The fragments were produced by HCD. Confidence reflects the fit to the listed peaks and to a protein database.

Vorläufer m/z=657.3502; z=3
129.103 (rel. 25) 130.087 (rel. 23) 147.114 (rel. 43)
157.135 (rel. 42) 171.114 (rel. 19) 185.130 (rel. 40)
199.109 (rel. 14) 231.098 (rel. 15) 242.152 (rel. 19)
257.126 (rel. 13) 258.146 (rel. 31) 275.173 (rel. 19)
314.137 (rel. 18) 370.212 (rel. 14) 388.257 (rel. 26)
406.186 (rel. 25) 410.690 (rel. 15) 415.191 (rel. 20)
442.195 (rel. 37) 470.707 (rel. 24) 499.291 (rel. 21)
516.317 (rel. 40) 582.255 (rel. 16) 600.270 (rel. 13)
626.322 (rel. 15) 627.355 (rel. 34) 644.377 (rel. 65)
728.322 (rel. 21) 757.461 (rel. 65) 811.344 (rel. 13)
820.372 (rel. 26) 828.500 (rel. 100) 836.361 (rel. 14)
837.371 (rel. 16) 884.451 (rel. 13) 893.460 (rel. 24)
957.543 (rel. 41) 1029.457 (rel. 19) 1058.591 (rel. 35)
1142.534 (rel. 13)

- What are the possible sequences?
  IAPTDQGTQTEALQQLQK, confident

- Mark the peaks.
  147.114,y1+
275.173,y2+
388.257,y3+
516.317,y4+
644.377,y5+
757.461,y6+
828.500,y7+
957.543,y8+
1058.591,y9+
893.460,y16++
185.130,b2+
626.322,b6+
1142.534,b11+
129.103,y1-H2O+
130.087,y1-NH3+
258.146,y2-NH3+
499.291,y4-NH3+
627.355,y5-NH3+
884.451,y16-H2O++
157.135,a2+
171.114,int(PT-CO)
199.109,int(PT)
231.098,int(TE)
242.152,int(LQ)
257.126,int(QQ)
314.137,int(PTD)
370.212,int(LQQ)
442.195,int(PTDQ)
600.270,int(PTDQGT)

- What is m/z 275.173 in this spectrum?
  The signal at m/z 275.173 is annotated y2+: the last 2 residues (QK), charge 1+.

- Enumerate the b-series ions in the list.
  b2, b6 and b11.

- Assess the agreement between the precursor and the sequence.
  The calculated m/z equals 657.3445; accordingly, the error equals +8.7 ppm.